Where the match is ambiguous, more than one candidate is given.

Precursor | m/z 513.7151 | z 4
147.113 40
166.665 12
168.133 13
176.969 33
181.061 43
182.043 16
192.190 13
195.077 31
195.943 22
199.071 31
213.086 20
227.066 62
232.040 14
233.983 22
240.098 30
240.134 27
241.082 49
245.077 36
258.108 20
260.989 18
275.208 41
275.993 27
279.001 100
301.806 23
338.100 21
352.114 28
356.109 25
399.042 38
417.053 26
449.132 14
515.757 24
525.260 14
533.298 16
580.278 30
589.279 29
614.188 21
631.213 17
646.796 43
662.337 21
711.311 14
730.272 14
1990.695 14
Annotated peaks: 147.113 (y1) | 275.208 (y2) | 533.298 (y4) | 662.337 (y5) | 589.279 (y9++) | 646.796 (y10++) | 711.311 (y11++) | 245.077 (b2) | 631.213 (b5) | 515.757 (y8-H2O++) | 580.278 (y9-H2O++) | 227.066 (b2-H2O) | 356.109 (b3-H2O) | 614.188 (b5-NH3)
Suggested sequence: EDEQEEDEEEKEEEKK
Confidence: confident
Calculated mass: 2050.8338 Da
Error: -1.2 ppm
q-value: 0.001
Source protein: Cyclic nucleotide-gated channel beta-1 (Cngb1, E1AZ71)
Neutral mass: 2050.831 Da

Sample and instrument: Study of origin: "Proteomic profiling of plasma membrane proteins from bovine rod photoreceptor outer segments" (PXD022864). The study's record names Bos taurus and Mus musculus. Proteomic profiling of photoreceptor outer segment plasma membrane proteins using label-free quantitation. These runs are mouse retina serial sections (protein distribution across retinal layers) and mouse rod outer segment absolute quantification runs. Sample conditions: material: retina serial section; section number: 3. Digest: trypsin. Instrument: Q Exactive HF, HCD.